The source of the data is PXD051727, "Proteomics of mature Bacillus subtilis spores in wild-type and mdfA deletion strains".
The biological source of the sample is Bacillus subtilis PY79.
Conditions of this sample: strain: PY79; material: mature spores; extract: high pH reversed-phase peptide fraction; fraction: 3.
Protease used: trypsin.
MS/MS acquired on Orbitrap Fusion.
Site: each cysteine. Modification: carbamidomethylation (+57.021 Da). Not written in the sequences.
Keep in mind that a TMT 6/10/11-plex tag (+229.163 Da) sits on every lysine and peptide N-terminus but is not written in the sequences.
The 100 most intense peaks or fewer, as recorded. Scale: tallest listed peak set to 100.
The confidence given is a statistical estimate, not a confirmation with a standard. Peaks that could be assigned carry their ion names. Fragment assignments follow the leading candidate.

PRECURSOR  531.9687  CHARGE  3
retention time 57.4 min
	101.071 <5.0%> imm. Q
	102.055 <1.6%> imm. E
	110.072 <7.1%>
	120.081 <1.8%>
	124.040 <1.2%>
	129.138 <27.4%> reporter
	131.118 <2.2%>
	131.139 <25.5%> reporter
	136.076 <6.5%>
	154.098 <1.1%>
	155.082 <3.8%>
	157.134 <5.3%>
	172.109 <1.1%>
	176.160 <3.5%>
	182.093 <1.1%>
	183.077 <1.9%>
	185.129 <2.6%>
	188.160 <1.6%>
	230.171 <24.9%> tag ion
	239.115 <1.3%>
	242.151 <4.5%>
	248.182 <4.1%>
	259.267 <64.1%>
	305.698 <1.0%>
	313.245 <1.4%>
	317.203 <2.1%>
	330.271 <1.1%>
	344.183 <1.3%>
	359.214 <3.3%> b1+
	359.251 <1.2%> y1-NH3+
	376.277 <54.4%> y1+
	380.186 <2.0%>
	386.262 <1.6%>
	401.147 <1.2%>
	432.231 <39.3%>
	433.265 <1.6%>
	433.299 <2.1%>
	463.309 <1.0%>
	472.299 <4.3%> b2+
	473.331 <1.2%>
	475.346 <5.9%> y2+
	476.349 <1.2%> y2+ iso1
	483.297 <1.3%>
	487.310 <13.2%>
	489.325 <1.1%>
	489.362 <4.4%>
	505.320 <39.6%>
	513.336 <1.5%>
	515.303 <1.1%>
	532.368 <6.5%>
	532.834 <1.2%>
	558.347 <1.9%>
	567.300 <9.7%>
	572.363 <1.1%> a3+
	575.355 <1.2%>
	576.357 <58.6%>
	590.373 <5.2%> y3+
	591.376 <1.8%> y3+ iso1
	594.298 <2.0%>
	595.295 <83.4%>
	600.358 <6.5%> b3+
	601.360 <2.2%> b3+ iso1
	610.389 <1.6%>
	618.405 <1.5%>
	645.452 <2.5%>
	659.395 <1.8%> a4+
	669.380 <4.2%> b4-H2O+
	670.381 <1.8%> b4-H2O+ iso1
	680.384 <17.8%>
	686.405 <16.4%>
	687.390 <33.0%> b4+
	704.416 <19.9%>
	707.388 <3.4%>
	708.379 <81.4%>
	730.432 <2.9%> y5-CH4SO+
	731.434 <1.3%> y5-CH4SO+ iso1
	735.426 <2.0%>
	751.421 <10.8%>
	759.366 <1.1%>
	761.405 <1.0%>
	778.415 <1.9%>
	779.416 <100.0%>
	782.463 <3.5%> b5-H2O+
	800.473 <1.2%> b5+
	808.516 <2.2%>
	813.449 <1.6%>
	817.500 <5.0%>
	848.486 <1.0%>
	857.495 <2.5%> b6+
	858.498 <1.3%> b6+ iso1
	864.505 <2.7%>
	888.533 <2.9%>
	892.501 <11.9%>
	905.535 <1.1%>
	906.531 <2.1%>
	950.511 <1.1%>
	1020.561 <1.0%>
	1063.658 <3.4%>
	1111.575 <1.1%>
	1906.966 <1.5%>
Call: ELQSLGM(ox)DVK (confidence 90%)
Error: -0.4 ppm | Share of listed intensity explained: 24% | Backbone bonds with an ion: 9 of 9 | Protein's organism: Bacillus subtilis | Precursor neutral mass: 1592.884 Da
Probably mixed in: SDYIALQAEK, charge 3, m/z 532.64; its peaks: b2+ = 432.23, y2+ = 505.32, y3+ = 576.36, b3+ = 595.30, y4+ = 704.42, b4+ = 708.38, b5+ = 779.42, y5+ = 817.50, y6+ = 888.53, b6+ = 892.50, b7+ = 1020.56